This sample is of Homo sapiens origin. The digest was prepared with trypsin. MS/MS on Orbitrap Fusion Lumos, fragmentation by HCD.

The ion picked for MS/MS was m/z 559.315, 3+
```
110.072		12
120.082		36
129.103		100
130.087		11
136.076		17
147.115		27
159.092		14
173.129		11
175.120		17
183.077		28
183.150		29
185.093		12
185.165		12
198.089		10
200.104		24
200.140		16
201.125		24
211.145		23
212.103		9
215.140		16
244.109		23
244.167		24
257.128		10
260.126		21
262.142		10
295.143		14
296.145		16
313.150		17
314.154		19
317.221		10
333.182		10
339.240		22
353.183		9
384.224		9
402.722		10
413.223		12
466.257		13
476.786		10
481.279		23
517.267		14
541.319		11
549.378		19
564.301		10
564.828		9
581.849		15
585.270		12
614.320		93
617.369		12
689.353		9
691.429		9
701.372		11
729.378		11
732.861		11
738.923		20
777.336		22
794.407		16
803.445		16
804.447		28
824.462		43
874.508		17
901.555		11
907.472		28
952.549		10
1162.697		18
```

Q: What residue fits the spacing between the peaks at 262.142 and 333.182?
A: The spacing comes out at 71.040. That corresponds to alanine (A), residue mass 71.037.

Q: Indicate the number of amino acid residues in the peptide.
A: 16 residues.

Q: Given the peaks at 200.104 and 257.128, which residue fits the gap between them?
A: It works out to 57.024, which fits glycine (G) (residue mass 57.021).

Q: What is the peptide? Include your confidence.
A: AQGWAPLKPLPPSAKD
Estimated confidence: 0.99
Could also be: none in contention

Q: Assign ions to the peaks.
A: 159.09 is imm W; 183.08 is b(2)-NH3; 200.10 is b(2); 257.13 is b(3); 262.14 is y(2); 333.18 is y(3); 339.24 is int. PLK; 353.18 is int. PPSA; 466.26 is b(9)-H2O++; 476.79 is y(9)++; 481.28 is int. PPSAK; 517.27 is y(5); 549.38 is int. PLKPL; 581.85 is y(11)++; 614.32 is y(6); 617.37 is y(12)++; 738.92 is y(14)++; 824.46 is y(8); 952.55 is y(9); 1162.70 is y(11)

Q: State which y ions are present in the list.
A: y2, y3, y5, y6, y8, y9, y11, y12 and y14.

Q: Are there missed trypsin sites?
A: Yes, 1; the enzyme did not cut after K15.

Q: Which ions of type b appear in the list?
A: b2 and b3.

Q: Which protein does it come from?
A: Copine-1 (CPNE1, Q99829), residues 515 to 530.